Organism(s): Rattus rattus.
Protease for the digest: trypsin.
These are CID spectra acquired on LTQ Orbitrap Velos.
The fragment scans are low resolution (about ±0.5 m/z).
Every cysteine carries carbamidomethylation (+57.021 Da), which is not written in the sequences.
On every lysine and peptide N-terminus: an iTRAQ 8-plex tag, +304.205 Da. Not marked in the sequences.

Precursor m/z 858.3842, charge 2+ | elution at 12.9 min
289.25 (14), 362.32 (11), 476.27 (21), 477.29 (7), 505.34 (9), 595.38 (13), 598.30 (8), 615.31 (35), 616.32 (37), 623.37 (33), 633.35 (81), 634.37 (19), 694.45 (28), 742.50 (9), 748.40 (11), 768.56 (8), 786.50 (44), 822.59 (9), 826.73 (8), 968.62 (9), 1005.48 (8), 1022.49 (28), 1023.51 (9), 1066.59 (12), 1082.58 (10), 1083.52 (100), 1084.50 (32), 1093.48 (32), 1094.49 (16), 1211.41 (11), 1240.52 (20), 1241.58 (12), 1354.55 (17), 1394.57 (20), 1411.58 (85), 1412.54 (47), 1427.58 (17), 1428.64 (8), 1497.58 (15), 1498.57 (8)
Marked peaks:
| m/z | ion |
|---|---|
| 289.25 | y2 +NR |
| 505.34 | y4 +SE |
| 633.35 | y5 +Q |
| 748.40 | y6 +D |
| 1022.49 | y8 +CN |
| 1093.48 | y9 +A |
| 1240.52 | y10 +F |
| 1354.55 | y11 +N |
| 362.32 | b1 +G |
| 476.27 | b2 +N |
| 623.37 | b3 +F |
| 694.45 | b4 +A |
| 968.62 | b6 +CN |
| 1083.52 | b7 +D |
| 1427.58 | b10 +QSE |
| 615.31 | y5-18 |
| 616.32 | y5-17 |
| 1005.48 | y8-17 |
| 1066.59 | b7-17 |
| 595.38 | a3 |
| 477.29 | b2+i |
| 634.37 | y5+i |
| 1023.51 | y8+i |
| 1084.50 | b7+i |
| 1094.49 | y9+i |
| 1241.58 | y10+i |
| 1428.64 | b10+i |
Rank 1: GNFACNDQSENR
Match confidence: almost certain, 99%
Modified residues: only the fixed ones; Formula: C61[13C]7H106N23[15N]O26S; Bonds covered: 8 of 11; From protein: SR-related CTD-associated factor 11 (Scaf11, A0A8I6GKB6)